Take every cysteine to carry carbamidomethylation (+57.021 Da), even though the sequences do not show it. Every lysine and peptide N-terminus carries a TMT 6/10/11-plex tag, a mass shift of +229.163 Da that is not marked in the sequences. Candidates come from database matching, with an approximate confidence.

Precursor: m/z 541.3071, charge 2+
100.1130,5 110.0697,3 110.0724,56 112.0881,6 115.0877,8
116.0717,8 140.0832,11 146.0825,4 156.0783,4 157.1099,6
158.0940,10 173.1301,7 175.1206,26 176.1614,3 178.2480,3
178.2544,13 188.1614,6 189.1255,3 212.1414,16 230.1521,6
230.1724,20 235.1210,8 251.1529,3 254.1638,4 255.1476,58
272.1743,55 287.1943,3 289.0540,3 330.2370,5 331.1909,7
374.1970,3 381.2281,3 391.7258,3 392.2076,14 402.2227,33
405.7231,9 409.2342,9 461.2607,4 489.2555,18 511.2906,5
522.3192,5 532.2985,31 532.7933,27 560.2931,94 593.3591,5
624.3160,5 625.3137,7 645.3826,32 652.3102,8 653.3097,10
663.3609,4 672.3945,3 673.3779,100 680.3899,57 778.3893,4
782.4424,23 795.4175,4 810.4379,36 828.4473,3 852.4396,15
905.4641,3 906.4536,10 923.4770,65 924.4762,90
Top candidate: GDSAIHPR, probability 99%
Chemical formula: C43[13C]4H77N14[15N]O14
Explained intensity: 69%
Source protein: 3-chloro-4-hydroxyphenylacetate reductive dehalogenase (cprA, P81594)
Organism: Desulfitobacterium hafniense
Measured neutral mass: 1080.600 Da
Specificity: one end was not made by the enzyme
Order not shown by the fragments: none
Explained peaks: 175.1206 y1, 272.1743 y2, 409.2342 y3, 522.3192 y4, 593.3591 y5, 680.3899 y6, 795.4175 y7, 287.1943 b1, 402.2227 b2, 489.2555 b3, 560.2931 b4, 673.3779 b5, 810.4379 b6, 405.7231 b6++, 157.1099 y1-H2O, 158.0940 y1-NH3, 254.1638 y2-H2O, 255.1476 y2-NH3, 392.2076 y3-NH3, 663.3609 y6-NH3, 778.3893 y7-NH3, 461.2607 a3, 645.3826 a5, 782.4424 a6, 532.2985 precursor-H2O++, 532.7933 precursor-NH3++, 235.1210 internal-HP, 251.1529 internal-IH, 110.0724 imm(H), 112.0881 imm(R-NH3), 230.1724 whole tag

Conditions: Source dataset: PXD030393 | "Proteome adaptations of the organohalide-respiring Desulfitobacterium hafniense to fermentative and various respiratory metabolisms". Taxonomy: Desulfitobacterium hafniense DCB-2. Enzyme used for proteolysis: trypsin. The mass spectrometer used was Orbitrap Fusion Lumos, with HCD as the fragmentation method.